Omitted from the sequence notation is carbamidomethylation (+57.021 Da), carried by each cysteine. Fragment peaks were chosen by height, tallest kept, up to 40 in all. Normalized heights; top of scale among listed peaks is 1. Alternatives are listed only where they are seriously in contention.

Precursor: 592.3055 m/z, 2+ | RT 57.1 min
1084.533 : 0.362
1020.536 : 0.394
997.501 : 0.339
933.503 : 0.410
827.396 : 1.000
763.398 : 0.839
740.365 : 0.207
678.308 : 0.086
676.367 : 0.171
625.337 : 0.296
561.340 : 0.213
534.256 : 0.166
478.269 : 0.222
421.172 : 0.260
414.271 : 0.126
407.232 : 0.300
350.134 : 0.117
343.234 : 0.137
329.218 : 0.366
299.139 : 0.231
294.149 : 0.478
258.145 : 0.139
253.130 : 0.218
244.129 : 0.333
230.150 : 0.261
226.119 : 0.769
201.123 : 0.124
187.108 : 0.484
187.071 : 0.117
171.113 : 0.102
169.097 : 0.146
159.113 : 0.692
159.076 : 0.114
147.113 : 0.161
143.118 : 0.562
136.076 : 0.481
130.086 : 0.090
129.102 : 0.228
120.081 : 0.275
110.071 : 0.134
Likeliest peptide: VSGISDFALM(ox)K 99%
Modified residues: oxidation on M10; Formula: C52H86N12O17S; Error: +0.8 ppm; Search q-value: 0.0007; Precursor neutral mass: 1182.596 Da
Annotation: 120.08 (F immonium) | 129.10 (y1-H2O) | 130.09 (y1-NH3) | 143.12 (internal-GI-CO) | 147.11 (y1) | 159.11 (a2) | 169.10 (b2-H2O) | 171.11 (internal-GI) | 187.11 (b2) | 201.12 (internal-IS) | 226.12 (b3-H2O) | 230.15 (y2-CH4SO) | 244.13 (b3) | 258.15 (internal-SGI) | 294.15 (y2) | 343.23 (y3-CH4SO) | 350.13 (internal-SDF) | 407.23 (y3) | 414.27 (y4-CH4SO) | 421.17 (internal-SDFA) | 478.27 (y4) | 534.26 (y10-NH3²⁺) | 561.34 (y5-CH4SO) | 625.34 (y5) | 676.37 (y6-CH4SO) | 740.37 (y6) | 763.40 (y7-CH4SO) | 827.40 (y7) | 933.50 (y9-CH4SO) | 997.50 (y9) | 1020.54 (y10-CH4SO) | 1084.53 (y10)

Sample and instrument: The protein sample was treated with trypsin for digestion. Spectra were recorded on Orbitrap Exploris 480 using HCD fragmentation.